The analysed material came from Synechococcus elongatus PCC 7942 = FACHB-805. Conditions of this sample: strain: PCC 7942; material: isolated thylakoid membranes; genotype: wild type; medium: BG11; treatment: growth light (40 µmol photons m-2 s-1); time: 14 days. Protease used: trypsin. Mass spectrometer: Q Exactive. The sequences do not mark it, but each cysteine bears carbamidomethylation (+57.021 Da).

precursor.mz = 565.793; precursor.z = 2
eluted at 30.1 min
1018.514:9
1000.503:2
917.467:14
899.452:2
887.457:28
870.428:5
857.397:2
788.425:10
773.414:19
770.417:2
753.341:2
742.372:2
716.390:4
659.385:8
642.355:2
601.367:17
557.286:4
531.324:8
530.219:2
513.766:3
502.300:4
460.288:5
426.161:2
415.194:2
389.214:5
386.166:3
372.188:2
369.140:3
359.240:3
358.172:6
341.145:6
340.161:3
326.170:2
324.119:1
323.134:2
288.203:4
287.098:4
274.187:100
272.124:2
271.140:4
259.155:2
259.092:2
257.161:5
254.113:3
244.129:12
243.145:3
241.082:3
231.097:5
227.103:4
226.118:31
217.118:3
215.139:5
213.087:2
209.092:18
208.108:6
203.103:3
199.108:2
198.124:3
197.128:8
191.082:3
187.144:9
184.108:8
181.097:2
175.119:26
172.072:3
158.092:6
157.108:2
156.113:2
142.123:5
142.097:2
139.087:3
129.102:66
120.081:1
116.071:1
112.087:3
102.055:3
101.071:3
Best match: DKNGDVLDVR (confidence 0.99)
Modifications: none
Formula: C46H79N15O18
Calculated monoisotopic mass: 1129.5728 Da
Matched intensity: 54%
From protein: Photosystem II CP47 reaction center protein (psbB, P31094)
Protein's organism: Synechococcus elongatus
Measured neutral mass: 1129.571 Da
Peaks accounted for:
  274.187 y2
  226.118 b2-H2O
  887.457 y8
  175.119 y1
  773.414 y7
  601.367 y5
  244.129 b2
  158.092 y1-NH3
  341.145 b3-NH3
  358.172 b3
  870.428 y8-NH3
  389.214 y3
  257.161 y2-NH3
  502.300 y4
  716.390 y6
  287.098 internal NGD
  227.103 b2-NH3
  172.072 internal NG
  340.161 b3-H2O
  386.166 internal NGDV
  112.087 Imm-R-NH3
  243.145 internal KN
  372.188 y3-NH3
  742.372 b7
  857.397 b8
  272.124 internal GDV
  530.219 b5
  157.108 y1-H2O
  415.194 b4